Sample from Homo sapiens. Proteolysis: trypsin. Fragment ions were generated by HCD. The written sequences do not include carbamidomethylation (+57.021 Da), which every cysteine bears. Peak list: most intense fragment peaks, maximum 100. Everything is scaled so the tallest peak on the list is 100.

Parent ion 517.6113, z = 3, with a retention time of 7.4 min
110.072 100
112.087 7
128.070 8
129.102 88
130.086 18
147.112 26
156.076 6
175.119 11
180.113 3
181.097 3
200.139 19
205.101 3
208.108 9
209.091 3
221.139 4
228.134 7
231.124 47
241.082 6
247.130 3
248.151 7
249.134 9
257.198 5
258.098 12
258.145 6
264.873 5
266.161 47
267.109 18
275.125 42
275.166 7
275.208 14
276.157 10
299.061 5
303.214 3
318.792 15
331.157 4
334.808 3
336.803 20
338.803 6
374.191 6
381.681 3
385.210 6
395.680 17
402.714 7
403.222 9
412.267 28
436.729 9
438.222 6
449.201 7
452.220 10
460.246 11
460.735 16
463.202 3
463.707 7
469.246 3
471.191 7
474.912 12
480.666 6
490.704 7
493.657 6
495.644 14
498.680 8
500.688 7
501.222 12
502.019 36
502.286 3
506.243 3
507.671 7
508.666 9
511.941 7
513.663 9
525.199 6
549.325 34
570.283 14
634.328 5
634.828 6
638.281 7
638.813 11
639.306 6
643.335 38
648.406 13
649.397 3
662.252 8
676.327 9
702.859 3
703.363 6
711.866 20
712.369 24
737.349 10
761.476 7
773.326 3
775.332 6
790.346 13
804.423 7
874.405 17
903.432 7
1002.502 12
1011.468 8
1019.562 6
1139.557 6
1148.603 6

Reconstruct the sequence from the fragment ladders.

The precursor sits at m/z 517.6113 with charge 3+, so the neutral mass is 1549.812 Da.

Reading from the C-terminal end, the y series starts at water plus a proton (19.018):
y1 147.112: +128.094 = K
y2 275.208: +128.096 = K
y3 412.267: +137.059 = H
y4 549.325: +137.058 = H
y6 761.476: +212.151 = a gap that fits L/I + V (order open)
y8 1019.562: +258.086 = possibly E + E
y9 1148.603: +129.041 = E
From the final y ion to the whole peptide (MH+): 402.22 = unidentified residues

Reading from the N-terminal end, the b series starts at a proton (1.007):
b2 266.161: +265.154 = a gap that fits H + K (order open)
b3 403.222: +137.061 = H
b(n) 790.346: +387.124 = unidentified residues
b(n) 903.432: +113.086 = L/I
b(n) 1002.502: +99.070 = V
b(n) 1139.557: +137.055 = H
Between the last b ion and the whole peptide (MH+ - H2O): 393.25 = unidentified residues

These singly charged ions give only part of the sequence: <265.154>HE<258.086>LVHHKK. L = Leu or Ile.

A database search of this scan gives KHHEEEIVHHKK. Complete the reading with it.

265.154 Da is KH, whose residues add up to 265.154.
258.086 Da is EE, whose residues add up to 258.085.
Whole peptide: calculated 1549.811 Da, measured 1549.812.

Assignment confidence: very high, 99%
Peaks accounted for:
immonium H: 110.072
y1-H2O: 129.102
y1-NH3: 130.086
y1: 147.112
internal HH-CO: 247.130
b2-H2O: 248.151
b2-NH3: 249.134
y2-H2O: 257.198
b2: 266.161
internal HE: 267.109
internal HH: 275.125
y4++: 275.166
y2: 275.208
b5++: 331.157
internal VHH: 374.191
b3-H2O: 385.210
b6++: 395.680
b3: 403.222
y3: 412.267
b7++: 452.220
y11+++: 474.912
internal EEEI: 501.222
internal VHHK: 502.286
y4: 549.325
b9++: 570.283
y10-H2O++: 634.328
y10-NH3++: 634.828
b10++: 638.813
y10++: 643.335
b11++: 702.859
y11++: 711.866
y11++ isotope: 712.369
y6: 761.476
b6-NH3: 773.326
b6: 790.346
b7: 903.432
b8: 1002.502
y8: 1019.562
b9: 1139.557
y9: 1148.603